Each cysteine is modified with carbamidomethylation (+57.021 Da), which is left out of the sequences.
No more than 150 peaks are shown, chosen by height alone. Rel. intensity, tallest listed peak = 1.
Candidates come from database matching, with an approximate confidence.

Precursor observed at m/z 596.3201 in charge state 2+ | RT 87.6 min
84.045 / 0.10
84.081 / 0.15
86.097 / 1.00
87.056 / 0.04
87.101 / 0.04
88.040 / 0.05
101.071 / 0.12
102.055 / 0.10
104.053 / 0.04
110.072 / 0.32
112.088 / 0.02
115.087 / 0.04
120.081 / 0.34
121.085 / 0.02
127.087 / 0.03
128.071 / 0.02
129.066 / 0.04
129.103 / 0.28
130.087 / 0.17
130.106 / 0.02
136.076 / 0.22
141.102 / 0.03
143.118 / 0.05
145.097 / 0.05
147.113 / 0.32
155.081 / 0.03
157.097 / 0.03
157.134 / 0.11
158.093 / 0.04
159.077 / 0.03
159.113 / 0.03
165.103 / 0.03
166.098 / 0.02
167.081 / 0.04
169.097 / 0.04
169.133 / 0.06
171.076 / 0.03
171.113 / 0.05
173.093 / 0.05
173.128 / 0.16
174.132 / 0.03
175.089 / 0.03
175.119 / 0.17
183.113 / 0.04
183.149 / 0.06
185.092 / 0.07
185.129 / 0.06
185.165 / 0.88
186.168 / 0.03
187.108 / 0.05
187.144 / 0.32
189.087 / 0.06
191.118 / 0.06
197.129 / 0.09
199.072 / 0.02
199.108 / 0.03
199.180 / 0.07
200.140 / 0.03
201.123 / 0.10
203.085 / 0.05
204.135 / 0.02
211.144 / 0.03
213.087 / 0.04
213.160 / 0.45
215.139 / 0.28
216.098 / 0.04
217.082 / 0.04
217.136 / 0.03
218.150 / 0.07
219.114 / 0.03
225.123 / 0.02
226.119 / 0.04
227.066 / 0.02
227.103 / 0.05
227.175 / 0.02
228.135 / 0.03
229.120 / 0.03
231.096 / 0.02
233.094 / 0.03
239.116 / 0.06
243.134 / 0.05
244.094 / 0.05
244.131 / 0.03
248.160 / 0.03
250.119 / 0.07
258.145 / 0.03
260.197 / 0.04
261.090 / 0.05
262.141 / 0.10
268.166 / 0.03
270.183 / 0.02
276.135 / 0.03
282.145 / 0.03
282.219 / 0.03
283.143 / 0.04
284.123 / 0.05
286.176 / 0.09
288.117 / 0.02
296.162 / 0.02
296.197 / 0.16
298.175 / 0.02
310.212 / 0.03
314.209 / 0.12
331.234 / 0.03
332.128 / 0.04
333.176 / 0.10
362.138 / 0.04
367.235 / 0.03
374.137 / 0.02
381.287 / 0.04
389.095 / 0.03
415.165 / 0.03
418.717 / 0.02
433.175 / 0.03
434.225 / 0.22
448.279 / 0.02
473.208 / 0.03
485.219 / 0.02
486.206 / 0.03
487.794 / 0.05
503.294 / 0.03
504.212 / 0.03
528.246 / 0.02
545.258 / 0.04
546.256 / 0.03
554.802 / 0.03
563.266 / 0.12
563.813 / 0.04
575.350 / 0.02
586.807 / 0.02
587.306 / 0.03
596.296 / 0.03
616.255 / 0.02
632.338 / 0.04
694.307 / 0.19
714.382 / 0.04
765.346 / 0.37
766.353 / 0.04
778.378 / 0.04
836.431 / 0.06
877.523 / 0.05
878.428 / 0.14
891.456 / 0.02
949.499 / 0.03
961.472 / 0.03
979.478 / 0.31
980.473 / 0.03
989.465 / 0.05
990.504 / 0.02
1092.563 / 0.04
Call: VLTLAMETADK (very high)
Monoisotopic mass: 1190.6217 Da | Error: +3.3 ppm | Organism: Caenorhabditis elegans
Ion assignments: 84.045 -> imm E-H2O, 84.081 -> imm K-NH3, 86.097 -> imm L/I, 87.101 -> imm L/I 13C, 88.040 -> imm D, 102.055 -> imm E, 104.053 -> imm M, 129.103 -> y1-H2O, 130.087 -> y1-NH3, 130.106 -> y1-H2O 13C, 145.097 -> int. TA-CO, 147.113 -> y1, 155.081 -> int. TA-H2O, 157.134 -> int. LA-CO, 173.093 -> int. TA, 175.089 -> int. AM-CO, 185.129 -> int. LA, 185.165 -> a2, 186.168 -> a2 13C, 187.144 -> int. LT-CO, 197.129 -> int. LT-H2O, 203.085 -> int. AM, 213.087 -> int. ET-H2O, 213.160 -> b2, 215.139 -> int. LT, 231.096 -> int. ET, 233.094 -> int. ME-CO, 244.131 -> y2-H2O, 261.090 -> int. ME, 262.141 -> y2, 268.166 -> int. TLA-H2O, 286.176 -> int. TLA, 288.117 -> int. TAD, 296.197 -> b3-H2O, 314.209 -> b3, 332.128 -> int. AME, 333.176 -> y3, 362.138 -> int. MET, 433.175 -> int. AMET, 434.225 -> y4, 545.258 -> y5-H2O, 563.266 -> y5, 694.307 -> y6, 765.346 -> y7, 766.353 -> y7 13C, 878.428 -> y8, 961.472 -> y9-H2O, 979.478 -> y9, 980.473 -> y9 13C, 1092.563 -> y10

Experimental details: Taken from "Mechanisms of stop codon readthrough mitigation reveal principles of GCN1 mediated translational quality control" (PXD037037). Organisms in this study: Caenorhabditis elegans and Homo sapiens. Enzyme used for proteolysis: trypsin. Acquisition: HCD on Q Exactive HF.